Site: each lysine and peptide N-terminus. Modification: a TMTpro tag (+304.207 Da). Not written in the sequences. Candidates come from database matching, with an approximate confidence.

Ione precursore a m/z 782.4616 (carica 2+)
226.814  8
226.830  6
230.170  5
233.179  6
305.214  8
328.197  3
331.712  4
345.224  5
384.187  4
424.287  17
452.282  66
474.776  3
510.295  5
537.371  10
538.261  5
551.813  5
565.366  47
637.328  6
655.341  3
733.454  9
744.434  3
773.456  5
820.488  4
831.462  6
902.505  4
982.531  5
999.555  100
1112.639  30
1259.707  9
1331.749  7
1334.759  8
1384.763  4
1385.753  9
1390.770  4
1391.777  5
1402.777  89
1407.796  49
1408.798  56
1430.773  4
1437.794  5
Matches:
#1 FIPASQATVLGR (prob. 99%)
Modifications: only the fixed ones | Elemental formula: C65[13C]7H119N17[15N]2O19 | Monoisotopic mass: 1562.9105 Da | Bond coverage: 6 of 11 | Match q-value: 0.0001 | Taxon: Bdellovibrio bacteriovorus | Observed mass: 1562.909 Da | Stretches of unproven order: Q6-V9, L10-R12
Annotated peaks: 345.224 is y3, 744.434 is y7, 831.462 is y8, 902.505 is y9, 999.555 is y10, 1112.639 is y11, 452.282 is b1, 565.366 is b2, 733.454 is b4, 820.488 is b5, 328.197 is y3-17, 982.531 is y10-17, 424.287 is a1, 537.371 is a2, 773.456 is precursor-18^2, 384.187 is int PASQ, 305.214 is tag ion

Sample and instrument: Sampled organism(s): Bdellovibrio bacteriovorus HD100. Proteins were proteolysed with trypsin. Spectrometer: Orbitrap Fusion Lumos.